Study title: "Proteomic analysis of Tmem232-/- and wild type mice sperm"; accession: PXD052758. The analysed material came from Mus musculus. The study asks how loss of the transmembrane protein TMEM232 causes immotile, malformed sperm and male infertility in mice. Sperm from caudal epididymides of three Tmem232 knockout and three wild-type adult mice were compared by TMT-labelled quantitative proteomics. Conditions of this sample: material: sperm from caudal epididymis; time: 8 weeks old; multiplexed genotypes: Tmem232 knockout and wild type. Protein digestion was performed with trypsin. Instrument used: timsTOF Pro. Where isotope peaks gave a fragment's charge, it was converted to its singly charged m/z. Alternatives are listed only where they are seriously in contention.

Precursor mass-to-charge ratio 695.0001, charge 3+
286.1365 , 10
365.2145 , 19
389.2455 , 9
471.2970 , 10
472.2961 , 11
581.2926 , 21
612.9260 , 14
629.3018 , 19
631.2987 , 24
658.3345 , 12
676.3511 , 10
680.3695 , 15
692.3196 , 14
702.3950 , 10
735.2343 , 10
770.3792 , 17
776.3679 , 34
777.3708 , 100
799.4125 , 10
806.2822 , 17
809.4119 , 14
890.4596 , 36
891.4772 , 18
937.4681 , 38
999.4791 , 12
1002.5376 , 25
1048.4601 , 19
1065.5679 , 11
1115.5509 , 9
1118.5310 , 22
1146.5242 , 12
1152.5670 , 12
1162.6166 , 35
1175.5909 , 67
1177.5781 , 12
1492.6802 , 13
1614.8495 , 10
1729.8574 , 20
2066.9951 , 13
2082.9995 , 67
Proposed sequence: CSYDEHAKLVQEVTDFAK (secure, 99%)
Elemental formula: C91H139N23O31S
Calculated mass: 2081.9728 Da
Explained intensity: 24%
Backbone bonds with an ion: 9 of 17
Stretches of unproven order: C1-Y3, E5-H6, K8-V10, T14-D15, F16-K18
Matched peaks:
365.2145,y3
581.2926,y5
680.3695,y6
735.2343,b6
799.4125,y14-NH3 2+
806.2822,b7
809.4119,y7
937.4681,y8
1118.5310,a10
1146.5242,b10
1614.8495,y14
1729.8574,y15